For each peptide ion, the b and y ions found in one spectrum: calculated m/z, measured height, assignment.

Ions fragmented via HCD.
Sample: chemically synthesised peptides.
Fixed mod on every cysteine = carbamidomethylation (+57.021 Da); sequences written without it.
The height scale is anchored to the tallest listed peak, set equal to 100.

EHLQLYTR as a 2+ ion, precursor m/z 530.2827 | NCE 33
(175.119,9) <y1>
(267.109,53) <b2>
(276.167,6) <y2>
(380.193,18) <b3>
(439.230,20) <y3>
(465.761,24) <y7^2>
(508.251,3) <b4>
(552.314,30) <y4>
(621.336,2) <b5>
(680.373,70) <y5>
(793.457,100) <y6>

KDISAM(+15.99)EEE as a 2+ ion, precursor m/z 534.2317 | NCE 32
(148.060,100) <y1>
(244.129,16) <b2>
(331.663,19) <b6^2>
(357.213,31) <b3>
(396.184,14) <b7^2>
(444.245,15) <b4>
(515.282,42) <b5>
(553.181,10) <y4>
(624.218,3) <y5>
(662.318,42) <b6>
(791.360,67) <b7>
(920.403,36) <b8>

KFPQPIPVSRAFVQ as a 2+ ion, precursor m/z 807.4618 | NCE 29
(147.076,23) <y1>
(246.145,4) <y2>
(276.171,9) <b2>
(452.256,10) <y8^2>
(501.282,7) <b4>
(508.798,1) <y9^2>
(557.324,7) <y10^2>
(621.354,2) <y11^2>
(669.880,52) <y12^2>
(684.893,3) <b12^2>
(707.383,3) <y6>
(711.419,4) <b6>
(734.427,6) <b13^2>
(743.414,18) <y13^2>
(806.452,3) <y7>
(903.505,58) <y8>
(1016.589,4) <y9>
(1113.641,100) <y10>
(1241.700,4) <y11>
(1338.753,19) <y12>

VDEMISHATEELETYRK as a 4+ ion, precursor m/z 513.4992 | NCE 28
(147.113,7) <y1>
(215.103,35) <b2>
(284.166,6) <y4^2>
(303.214,1) <y2>
(344.145,7) <b3>
(348.687,7) <y5^2>
(405.229,15) <y6^2>
(459.565,4) <y11^3>
(466.277,10) <y3>
(469.751,4) <y7^2>
(488.576,11) <y12^3>
(526.270,9) <y13^3>
(534.272,2) <y8^2>
(557.248,2) <b10^2>
(567.325,39) <y4>
(569.951,25) <y14^3>
(584.796,5) <y9^2>
(612.965,27) <y15^3>
(620.314,13) <y10^2>
(651.307,100) <y16^3>
(688.844,21) <y11^2>
(696.367,42) <y5>
(732.360,63) <y12^2>
(788.902,40) <y13^2>
(809.452,15) <y6>
(854.422,30) <y14^2>
(938.494,5) <y7>
(1067.537,2) <y8>
(1168.584,4) <y9>
(1239.622,6) <y10>

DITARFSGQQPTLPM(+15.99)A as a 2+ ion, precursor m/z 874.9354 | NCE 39
(229.118,4) <b2>
(237.090,30) <y2>
(330.166,3) <b3>
(334.143,100) <y3>
(447.227,4) <y4>
(557.304,5) <b5>
(645.328,2) <y6>
(704.373,1) <b6>
(791.405,1) <b7>
(848.426,5) <b8>
(976.485,10) <b9>
(1104.543,11) <b10>
(1302.644,4) <b12>
(1415.728,2) <b13>

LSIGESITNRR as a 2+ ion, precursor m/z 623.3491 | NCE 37
(175.119,69) <y1>
(201.123,72) <b2>
(330.201,2) <y5^2>
(331.220,2) <y2>
(371.229,5) <b4>
(373.717,58) <y6^2>
(445.263,2) <y3>
(466.749,23) <y8^2>
(500.271,3) <b5>
(523.291,48) <y9^2>
(546.311,10) <y4>
(566.807,62) <y10^2>
(587.304,5) <b6>
(659.395,3) <y5>
(746.427,13) <y6>
(875.469,3) <y7>
(915.478,100) <b9>
(932.491,26) <y8>
(1045.575,8) <y9>
(1071.579,10) <b10>
(1132.607,2) <y10>

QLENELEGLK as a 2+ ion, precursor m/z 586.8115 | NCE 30
(147.113,57) <y1>
(242.150,50) <b2>
(260.197,7) <y2>
(317.218,61) <y3>
(446.261,46) <y4>
(559.345,54) <y5>
(688.388,39) <y6>
(802.430,83) <y7>
(931.473,100) <y8>
(1044.557,11) <y9>

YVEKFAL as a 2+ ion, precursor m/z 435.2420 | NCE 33
(132.102,56) <y1>
(203.139,20) <y2>
(263.139,43) <b2>
(350.207,26) <y3>
(392.182,3) <b3>
(478.302,52) <y4>
(520.277,7) <b4>
(607.345,100) <y5>
(667.345,13) <b5>
(706.413,40) <y6>
(738.382,14) <b6>

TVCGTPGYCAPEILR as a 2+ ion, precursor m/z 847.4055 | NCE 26
(175.119,4) <y1>
(201.123,8) <b2>
(288.203,3) <y2>
(361.154,9) <b3>
(401.287,3) <y3>
(418.175,3) <b4>
(519.223,8) <b5>
(588.298,38) <y10^2>
(627.382,25) <y5>
(638.821,4) <y11^2>
(698.420,9) <y6>
(747.347,12) <y13^2>
(858.450,15) <y7>
(1021.514,5) <y8>
(1067.428,2) <b10>
(1078.535,8) <y9>
(1175.588,100) <y10>
(1276.635,5) <y11>
(1333.657,16) <y12>
(1493.688,11) <y13>

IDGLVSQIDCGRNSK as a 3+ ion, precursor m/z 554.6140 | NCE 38
(147.113,18) <y1>
(229.118,43) <b2>
(234.145,7) <y2>
(286.140,100) <b3>
(348.188,6) <y3>
(361.174,9) <y6^2>
(399.224,2) <b4>
(418.688,5) <y7^2>
(475.230,7) <y8^2>
(504.289,5) <y4>
(539.259,6) <y9^2>
(561.310,17) <y5>
(582.775,30) <y10^2>
(632.309,14) <y11^2>
(717.362,2) <y13^2>
(721.341,88) <y6>
(836.368,85) <y7>
(949.452,59) <y8>
(1077.511,21) <y9>
(1164.543,65) <y10>
(1263.611,9) <y11>

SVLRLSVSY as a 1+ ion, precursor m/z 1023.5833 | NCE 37
(182.081,3) <y1>
(187.108,100) <b2>
(269.113,21) <y2>
(300.192,37) <b3>
(368.182,3) <y3>
(456.293,82) <b4>
(569.377,8) <b5>
(656.409,19) <b6>
(724.399,11) <y6>
(755.477,12) <b7>
(837.483,8) <y7>
(842.509,28) <b8>

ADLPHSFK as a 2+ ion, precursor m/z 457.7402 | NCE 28
(147.113,6) <y1>
(187.071,17) <b2>
(259.640,5) <y4^2>
(294.181,3) <y2>
(300.155,7) <b3>
(308.166,18) <y5^2>
(364.708,16) <y6^2>
(381.213,18) <y3>
(422.222,6) <y7^2>
(518.272,15) <y4>
(534.267,2) <b5>
(615.325,100) <y5>
(621.299,2) <b6>
(728.409,14) <y6>
(843.436,11) <y7>

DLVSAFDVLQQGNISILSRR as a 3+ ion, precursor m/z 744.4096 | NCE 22
(229.118,37) <b2>
(328.187,22) <b3>
(415.219,6) <b4>
(486.256,4) <b5>
(508.304,2) <y9^2>
(572.333,3) <y10^2>
(633.324,3) <b6>
(636.363,8) <y11^2>
(692.905,9) <y12^2>
(742.439,5) <y13^2>
(748.351,1) <b7>
(799.952,16) <y14^2>
(847.420,1) <b8>
(873.487,39) <y15^2>
(909.005,22) <y16^2>
(952.521,100) <y17^2>
(960.504,1) <b9>
(1002.055,31) <y18^2>

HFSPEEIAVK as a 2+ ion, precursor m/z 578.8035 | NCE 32
(147.113,39) <y1>
(246.181,25) <y2>
(285.135,100) <b2>
(299.635,2) <b5^2>
(317.218,22) <y3>
(364.156,6) <b6^2>
(372.167,19) <b3>
(393.224,4) <y7^2>
(420.698,10) <b7^2>
(430.302,14) <y4>
(456.217,5) <b8^2>
(559.345,6) <y5>
(598.262,7) <b5>
(688.388,2) <y6>
(727.305,42) <b6>
(785.440,23) <y7>
(840.389,16) <b7>
(872.472,59) <y8>
(911.426,27) <b8>
(1010.494,7) <b9>
(1019.541,29) <y9>